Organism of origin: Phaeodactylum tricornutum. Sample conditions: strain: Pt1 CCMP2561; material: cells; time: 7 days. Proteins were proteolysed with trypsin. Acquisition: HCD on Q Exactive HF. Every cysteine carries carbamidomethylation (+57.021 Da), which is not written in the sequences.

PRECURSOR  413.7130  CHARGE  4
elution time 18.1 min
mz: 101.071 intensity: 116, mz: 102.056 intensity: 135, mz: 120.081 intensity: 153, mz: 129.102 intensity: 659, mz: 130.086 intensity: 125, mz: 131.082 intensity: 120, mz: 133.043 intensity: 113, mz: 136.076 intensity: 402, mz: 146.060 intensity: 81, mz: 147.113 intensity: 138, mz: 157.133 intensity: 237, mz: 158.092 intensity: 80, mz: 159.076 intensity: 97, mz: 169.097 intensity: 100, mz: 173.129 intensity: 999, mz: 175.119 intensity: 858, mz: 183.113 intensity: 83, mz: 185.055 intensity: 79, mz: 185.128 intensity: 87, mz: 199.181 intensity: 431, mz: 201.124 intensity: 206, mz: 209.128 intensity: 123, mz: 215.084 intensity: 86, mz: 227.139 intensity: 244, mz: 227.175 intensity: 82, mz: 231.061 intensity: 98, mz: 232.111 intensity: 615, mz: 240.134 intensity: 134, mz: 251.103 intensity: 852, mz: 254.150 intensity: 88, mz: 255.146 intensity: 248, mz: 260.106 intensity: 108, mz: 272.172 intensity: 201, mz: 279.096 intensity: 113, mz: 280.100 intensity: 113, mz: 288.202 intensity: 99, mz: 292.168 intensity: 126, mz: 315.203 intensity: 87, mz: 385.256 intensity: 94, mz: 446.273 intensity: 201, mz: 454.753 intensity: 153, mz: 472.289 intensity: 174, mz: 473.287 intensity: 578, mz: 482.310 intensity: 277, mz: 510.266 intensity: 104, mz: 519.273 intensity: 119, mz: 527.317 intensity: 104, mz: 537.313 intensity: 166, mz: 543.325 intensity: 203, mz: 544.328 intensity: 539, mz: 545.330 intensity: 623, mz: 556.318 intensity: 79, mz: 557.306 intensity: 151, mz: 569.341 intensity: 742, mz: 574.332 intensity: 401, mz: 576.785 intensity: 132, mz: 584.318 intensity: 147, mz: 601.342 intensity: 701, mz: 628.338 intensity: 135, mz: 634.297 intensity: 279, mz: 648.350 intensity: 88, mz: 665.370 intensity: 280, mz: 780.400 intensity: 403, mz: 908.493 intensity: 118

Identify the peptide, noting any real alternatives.
IASLDDEKDQSFKR
Est. probability: 99%

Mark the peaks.
175.119 = y1 | 537.313 = y4 | 665.370 = y5 | 780.400 = y6 | 908.493 = y7 | 454.753 = y7^2 | 519.273 = y8^2 | 576.785 = y9^2 | 634.297 = y10^2 | 185.128 = b2 | 158.092 = y1-17 | 648.350 = y5-17 | 510.266 = y8-18^2 | 254.150 = b3-18 | 157.133 = a2 | 101.071 = imm(Q) | 102.056 = imm(E) | 120.081 = imm(F)